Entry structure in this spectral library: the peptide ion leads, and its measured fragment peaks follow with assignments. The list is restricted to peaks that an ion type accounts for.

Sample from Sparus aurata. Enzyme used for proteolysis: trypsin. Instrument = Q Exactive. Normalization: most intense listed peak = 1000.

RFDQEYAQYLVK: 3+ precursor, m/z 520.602
120.080 228 Imm-F
129.102 296 y1-H2O
130.086 153 y1-NH3
136.075 1000 Imm-Y
147.112 290 y1
200.102 90 internal AQ
244.091 55 internal DQ
246.180 105 y2
277.153 58 internal YL
359.263 57 y3
363.164 128 internal YAQ
419.201 288 b3
522.326 91 y4
547.260 256 b4
633.359 58 y5-NH3
648.304 142 a5
650.388 71 y5
676.301 404 b5
721.420 195 y6
839.363 66 b6
884.483 77 y7
Match confidence: firm, 99%

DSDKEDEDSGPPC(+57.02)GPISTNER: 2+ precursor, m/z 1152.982
175.118 304 y1
244.128 183 internal DK
418.202 149 y3
519.250 267 y4
557.217 197 b5-H2O
575.227 254 b5
606.281 629 y5
690.254 402 b6
816.418 458 y7
819.293 224 b7
873.435 460 y8
934.324 414 b8
994.432 143 y18^2
1021.358 181 b9
1033.467 232 y9
1078.372 219 b10
1130.518 532 y10
1143.964 231 prec-H2O^2
1144.469 664 prec-NH3^2
1227.571 999 y11
1284.587 762 y12
1371.629 1000 y13
1486.646 369 y14
1487.647 371 y14 M+1
1615.687 361 y15
1730.698 255 y16
1859.756 372 y17
Match confidence: firm, 99%